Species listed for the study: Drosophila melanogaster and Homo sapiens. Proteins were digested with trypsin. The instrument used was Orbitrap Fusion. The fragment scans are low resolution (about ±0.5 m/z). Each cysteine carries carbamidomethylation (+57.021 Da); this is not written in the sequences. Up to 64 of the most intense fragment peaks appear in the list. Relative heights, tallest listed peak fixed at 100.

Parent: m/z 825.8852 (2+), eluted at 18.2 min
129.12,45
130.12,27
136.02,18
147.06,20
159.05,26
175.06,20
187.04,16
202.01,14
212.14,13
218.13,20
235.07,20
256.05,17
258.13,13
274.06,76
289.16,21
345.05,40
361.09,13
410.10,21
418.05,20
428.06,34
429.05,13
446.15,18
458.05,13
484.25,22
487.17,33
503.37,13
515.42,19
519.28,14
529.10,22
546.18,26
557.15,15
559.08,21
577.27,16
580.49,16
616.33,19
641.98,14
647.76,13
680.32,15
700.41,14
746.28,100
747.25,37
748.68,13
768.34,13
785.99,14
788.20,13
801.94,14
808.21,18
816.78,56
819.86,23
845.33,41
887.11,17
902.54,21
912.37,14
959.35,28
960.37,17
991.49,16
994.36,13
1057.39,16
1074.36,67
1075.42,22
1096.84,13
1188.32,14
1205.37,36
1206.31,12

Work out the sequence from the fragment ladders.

Precursor record: m/z 825.8852 | charge 2+ | neutral mass 1649.756 Da.

The y ions, taken from the C-terminus, build up from water plus a proton (19.018):
y1 147.06: +128.04 = K/Q
y2 218.13: +71.07 = A
y3 289.16: +71.03 = A
y5 546.18: +257.02 = a gap that could be A + W, or C(+57.02) + P, or E + K/Q, or R + T
y7 746.28: +200.10 = a gap that could be A + E, or L/I + S, or T + V
y8 845.33: +99.05 = V
y9 959.35: +114.02 = N
y10 1074.36: +115.01 = D
y11 1205.37: +131.01 = M
Whole peptide (MH+) minus the last y ion: 445.39 = a gap, left open

b-ion ladder, read starting at the N-terminus, from a single proton (1.007):
b2 159.05: +158.04 = a gap that could be A + S, or G + T
b3 274.06: +115.01 = D
b4 345.05: +70.99 = A
b5 446.15: +101.10 = T
b6 577.27: +131.12 = M

Combined: [158.04]DATMDNV[200.10][257.02]AA(K/Q). These steps give only the mass of each gap.

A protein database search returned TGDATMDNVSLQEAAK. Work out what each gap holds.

The gap of 158.04 is TG, calculated 158.069.
The gap of 200.10 is SL, calculated 200.116.
The gap of 257.02 is QE, calculated 257.101.
Whole peptide: calculated 1649.757 Da, measured 1649.756.

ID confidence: very strong, 99%
What each peak is:
* 147.06 = y1 +K
* 218.13 = y2 +A
* 289.16 = y3 +A
* 546.18 = y5 +QE
* 746.28 = y7 +SL
* 845.33 = y8 +V
* 959.35 = y9 +N
* 1074.36 = y10 +D
* 1205.37 = y11 +M
* 159.05 = b2 +TG
* 274.06 = b3 +D
* 345.05 = b4 +A
* 446.15 = b5 +T
* 577.27 = b6 +M
* 129.12 = y1-H2O
* 1057.39 = y10-NH3
* 256.05 = b3-H2O
* 428.06 = b5-H2O
* 559.08 = b6-H2O
* 788.20 = b8-H2O
* 418.05 = y4 or a5
* 816.78 = precursor-H2O^2
* 429.05 = b5-H2O+i
* 747.25 = y7+i
* 960.37 = y9+i
* 1075.42 = y10+i
* 1206.31 = y11+i